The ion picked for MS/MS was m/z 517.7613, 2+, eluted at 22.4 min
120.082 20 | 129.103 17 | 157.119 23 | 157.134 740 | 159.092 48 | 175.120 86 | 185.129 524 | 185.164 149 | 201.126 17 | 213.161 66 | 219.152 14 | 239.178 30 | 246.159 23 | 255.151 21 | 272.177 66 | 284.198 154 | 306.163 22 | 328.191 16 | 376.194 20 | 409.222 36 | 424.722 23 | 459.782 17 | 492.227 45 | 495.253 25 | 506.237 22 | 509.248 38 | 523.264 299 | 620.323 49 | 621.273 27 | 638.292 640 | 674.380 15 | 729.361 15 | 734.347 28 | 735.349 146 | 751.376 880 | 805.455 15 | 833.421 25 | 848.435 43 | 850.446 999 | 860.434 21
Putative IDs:
* WLDKGEMR | 0.90
Mods: none; Elemental formula: C45H71N13O13S; Monoisotopic mass: 1033.5015 Da; Mass error: +6.3 ppm; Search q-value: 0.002; Protein match: Methyl coenzyme M reductase, component A2 (atwA, Q6LZK7); Residues: 242-249; Precursor neutral mass: 1033.508 Da; Residues whose order the peaks leave open: G5-E6
Fragment matches: y6+ = 735.349, y1+ = 175.120, a2+ = 272.177, y5+ = 620.323, imm. W = 159.092, y4+ = 492.227, y7+ = 848.435, p-NH3++ = 509.248, y7++ = 424.722, y2+ = 306.163, b6+ = 729.361

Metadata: The study covers Nitratidesulfovibrio vulgaris str. Hildenborough and Methanococcus maripaludis S2. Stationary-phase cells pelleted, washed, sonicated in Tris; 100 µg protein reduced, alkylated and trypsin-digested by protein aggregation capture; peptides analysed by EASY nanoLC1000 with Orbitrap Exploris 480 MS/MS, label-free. Conditions of this sample: material: whole cells; medium: CCMA medium, anaerobic, 37 °C; time: stationary phase. Cleaved with trypsin. Fragment spectra were generated by HCD and measured on Orbitrap Exploris 480.